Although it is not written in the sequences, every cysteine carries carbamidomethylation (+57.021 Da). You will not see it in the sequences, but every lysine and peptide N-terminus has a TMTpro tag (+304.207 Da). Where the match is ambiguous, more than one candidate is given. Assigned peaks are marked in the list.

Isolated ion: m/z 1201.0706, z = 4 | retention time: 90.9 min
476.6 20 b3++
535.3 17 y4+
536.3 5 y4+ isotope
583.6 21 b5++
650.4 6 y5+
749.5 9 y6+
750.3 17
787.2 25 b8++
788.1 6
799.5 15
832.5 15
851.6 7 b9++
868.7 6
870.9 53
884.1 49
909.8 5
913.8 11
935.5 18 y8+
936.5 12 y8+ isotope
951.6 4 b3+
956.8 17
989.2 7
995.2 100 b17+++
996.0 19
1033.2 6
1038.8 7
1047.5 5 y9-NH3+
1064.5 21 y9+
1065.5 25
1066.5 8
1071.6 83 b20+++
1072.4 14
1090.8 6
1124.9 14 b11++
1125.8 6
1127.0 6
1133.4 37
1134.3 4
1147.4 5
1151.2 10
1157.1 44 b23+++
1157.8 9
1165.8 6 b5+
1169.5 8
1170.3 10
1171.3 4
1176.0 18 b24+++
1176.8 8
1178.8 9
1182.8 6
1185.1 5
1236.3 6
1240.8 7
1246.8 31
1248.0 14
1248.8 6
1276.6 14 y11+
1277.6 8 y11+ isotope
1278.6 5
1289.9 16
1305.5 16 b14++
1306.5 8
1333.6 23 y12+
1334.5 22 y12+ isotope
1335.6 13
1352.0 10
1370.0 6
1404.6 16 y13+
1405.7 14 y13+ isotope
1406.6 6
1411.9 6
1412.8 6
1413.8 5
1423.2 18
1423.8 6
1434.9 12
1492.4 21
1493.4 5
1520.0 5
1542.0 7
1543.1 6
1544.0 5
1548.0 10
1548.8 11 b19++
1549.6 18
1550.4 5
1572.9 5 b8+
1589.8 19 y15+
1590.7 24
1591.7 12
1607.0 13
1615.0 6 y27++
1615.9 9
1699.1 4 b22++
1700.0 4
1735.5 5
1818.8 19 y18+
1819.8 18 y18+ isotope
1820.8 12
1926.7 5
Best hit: KVDVDEYDENKFVDEEDGGDGQAGPDEGEVDSCLR via the M+1 peak
Est. probability: 60%
Alternatives: KVDVDEYDEN(deam)KFVDEEDGGDGQAGPDEGEVDSCLR (25%)
Deamidation and a 13C precursor both add about 1 Da.
Protein match: Actin-related protein 2/3 complex subunit 5 (Arpc5, Q4KLF8) | Measured neutral mass: 4800.253 Da (M+1 peak)

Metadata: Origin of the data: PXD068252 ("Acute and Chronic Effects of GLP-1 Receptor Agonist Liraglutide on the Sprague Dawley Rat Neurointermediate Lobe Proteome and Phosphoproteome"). Taxon: Rattus norvegicus. Sample conditions: material: neurointermediate lobe of pituitary; strain: Sprague Dawley; fraction: 10. Protein cleavage by trypsin. Peptides were fragmented with CID and the spectra were recorded on Orbitrap Fusion Lumos. Fragment masses are of low resolution, good to about 0.5 m/z.